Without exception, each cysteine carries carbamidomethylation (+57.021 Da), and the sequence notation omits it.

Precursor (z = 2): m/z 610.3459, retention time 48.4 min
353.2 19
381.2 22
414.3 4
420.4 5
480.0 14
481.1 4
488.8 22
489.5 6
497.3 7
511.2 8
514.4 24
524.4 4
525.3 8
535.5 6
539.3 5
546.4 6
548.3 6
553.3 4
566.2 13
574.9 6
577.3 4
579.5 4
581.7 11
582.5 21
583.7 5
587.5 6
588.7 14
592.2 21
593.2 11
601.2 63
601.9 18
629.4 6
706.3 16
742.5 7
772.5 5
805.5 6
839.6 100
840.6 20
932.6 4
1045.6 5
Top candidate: AGDHPIDLLLR (99%)
Modifications: none | Molecular formula: C54H90N16O16 | Explained intensity: 64% | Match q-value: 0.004 | Precursor neutral mass: 1218.677 Da | Specificity: one end was not made by the enzyme
Peak assignments:
353.2	a(4)
381.2	b(4)
420.4	y(7)++
480.0	y(8)-H2O++
488.8	y(8)++
497.3	y(4)-NH3
514.4	y(4)
546.4	y(9)++
574.9	y(10)++
601.2	p-H2O++
629.4	y(5)
706.3	b(7)
742.5	y(6)
839.6	y(7)
840.6	y(7) iso1
932.6	b(9)
1045.6	b(10)

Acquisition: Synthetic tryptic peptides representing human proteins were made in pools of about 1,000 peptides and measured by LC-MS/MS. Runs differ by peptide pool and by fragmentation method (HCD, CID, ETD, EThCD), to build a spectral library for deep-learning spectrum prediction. Sample conditions: run type: standard; material: synthetic tryptic peptide pool. Acquired on Orbitrap Fusion ETD with CID. Fragment tolerance: 0.5 m/z. Material: synthetic peptides.